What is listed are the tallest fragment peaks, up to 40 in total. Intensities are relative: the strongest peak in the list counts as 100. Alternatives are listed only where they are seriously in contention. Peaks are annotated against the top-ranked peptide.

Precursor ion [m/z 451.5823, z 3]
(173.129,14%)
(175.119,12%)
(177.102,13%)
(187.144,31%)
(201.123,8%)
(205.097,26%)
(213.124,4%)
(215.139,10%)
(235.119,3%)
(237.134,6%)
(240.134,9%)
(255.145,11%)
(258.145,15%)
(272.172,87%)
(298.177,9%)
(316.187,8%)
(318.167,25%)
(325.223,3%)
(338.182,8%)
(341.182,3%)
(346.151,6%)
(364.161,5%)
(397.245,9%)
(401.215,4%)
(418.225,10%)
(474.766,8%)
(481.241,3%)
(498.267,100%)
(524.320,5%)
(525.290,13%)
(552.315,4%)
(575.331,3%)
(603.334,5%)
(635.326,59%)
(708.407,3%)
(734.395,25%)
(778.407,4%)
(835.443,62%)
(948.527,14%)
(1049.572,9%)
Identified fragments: 173.129: int(VT-CO), 175.119: y1, 177.102: a2, 187.144: int(TI-CO), 201.123: int(VT), 205.097: b2, 215.139: int(TI), 235.119: int(HP), 237.134: int(VH), 240.134: int(GVT-H2O), 255.145: y2-NH3, 258.145: int(GVT), 272.172: y2, 298.177: int(TIT-H2O), 316.187: int(TIT), 318.167: y5(2+), 338.182: int(TVH), 346.151: int(HPE-H2O), 364.161: int(HPE), 401.215: y3, 418.225: y7(2+), 474.766: y8(2+), 481.241: y4-NH3, 498.267: y4, 525.290: y9(2+), 603.334: y11(2+), 635.326: y5, 734.395: y6, 835.443: y7, 948.527: y8, 1049.572: y9
Sequence: FGVTITVHPEPR 99%
Modifications: none
Chemical formula: C62H97N17O17
Calculated monoisotopic mass: 1351.7248 Da
Precursor error: +0.2 ppm
Intensity explained: 94%
Backbone bonds with an ion: 11 of 11
Protein: Titin (Ttn, A2ASS6)
Observed mass: 1351.725 Da
Stretches of unproven order: none

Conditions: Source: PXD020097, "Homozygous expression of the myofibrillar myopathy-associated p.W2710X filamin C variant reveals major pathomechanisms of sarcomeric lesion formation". Material from Mus musculus was analysed. The sample: material: soleus muscle fiber sarcoplasm, laser-microdissected; extract: tryptic digest. The protein sample was treated with trypsin for digestion. The spectra were recorded on Q Exactive.